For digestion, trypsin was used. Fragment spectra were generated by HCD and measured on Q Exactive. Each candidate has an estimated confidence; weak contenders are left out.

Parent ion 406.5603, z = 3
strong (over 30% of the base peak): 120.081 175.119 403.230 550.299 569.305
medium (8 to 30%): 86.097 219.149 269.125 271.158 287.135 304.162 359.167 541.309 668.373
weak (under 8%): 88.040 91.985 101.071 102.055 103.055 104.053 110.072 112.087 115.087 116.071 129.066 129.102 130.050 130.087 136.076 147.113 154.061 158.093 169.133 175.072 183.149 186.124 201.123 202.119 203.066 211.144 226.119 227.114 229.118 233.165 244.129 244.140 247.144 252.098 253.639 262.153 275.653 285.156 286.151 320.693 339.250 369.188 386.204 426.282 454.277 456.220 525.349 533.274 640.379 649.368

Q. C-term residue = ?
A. Arginine [R].

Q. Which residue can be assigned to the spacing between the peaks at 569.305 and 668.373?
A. The gap comes to 99.068. The residue that fits is valine (V), residue mass 99.068.

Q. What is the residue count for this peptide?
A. Its length is 10 residues.

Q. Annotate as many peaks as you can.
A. 175.12 y1+; 304.16 y2+; 403.23 y3+; 202.12 y3++; 550.30 y4+; 275.65 y4++; 649.37 y5+; 203.07 b2+; 359.17 b3+; 456.22 b4+; 569.31 b5+; 285.16 b5++; 668.37 b6+; 158.09 y1-NH3+; 286.15 y2-H2O+; 287.14 y2-NH3+; 386.20 y3-NH3+; 533.27 y4-NH3+; 88.04 a1+; 175.07 a2+; 541.31 a5+; 640.38 a6+; 183.15 internal PI-CO; 201.12 internal VE-CO; 211.14 internal PI; 219.15 internal VF-CO; 229.12 internal VE; 244.14 internal SR; 247.14 internal VF; 454.28 internal SRPI; 86.10 imm. L/I; 102.06 imm. E; 112.09 imm. R-NH3; 120.08 imm. F

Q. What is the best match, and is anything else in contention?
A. DSRPIVFVER (0.99)